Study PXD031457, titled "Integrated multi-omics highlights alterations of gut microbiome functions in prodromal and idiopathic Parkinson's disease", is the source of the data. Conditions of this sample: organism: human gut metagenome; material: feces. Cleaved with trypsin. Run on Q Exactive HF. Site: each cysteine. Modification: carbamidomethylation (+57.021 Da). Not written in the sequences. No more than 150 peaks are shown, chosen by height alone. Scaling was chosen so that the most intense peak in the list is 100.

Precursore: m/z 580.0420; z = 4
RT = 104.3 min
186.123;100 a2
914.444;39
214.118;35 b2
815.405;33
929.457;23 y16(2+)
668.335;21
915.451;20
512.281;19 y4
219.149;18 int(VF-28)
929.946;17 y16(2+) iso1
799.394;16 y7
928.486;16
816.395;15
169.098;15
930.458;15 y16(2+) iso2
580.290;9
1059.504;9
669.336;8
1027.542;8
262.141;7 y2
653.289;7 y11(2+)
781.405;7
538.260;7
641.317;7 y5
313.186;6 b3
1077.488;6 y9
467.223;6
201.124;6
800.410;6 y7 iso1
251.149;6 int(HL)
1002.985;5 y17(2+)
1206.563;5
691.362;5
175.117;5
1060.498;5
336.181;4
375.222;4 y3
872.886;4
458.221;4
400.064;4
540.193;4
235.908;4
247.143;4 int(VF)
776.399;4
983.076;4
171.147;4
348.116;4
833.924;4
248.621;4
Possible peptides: {"NVVFGIRPEDIYDSAEHLDK": "99%"}
Modifications: none
Molecular formula: C103H157N27O34
Precursor error: +0.1 ppm
Share of listed intensity explained: 51%
Cleavages seen: 10 of 19
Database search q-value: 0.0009
Neutral mass: 2316.139 Da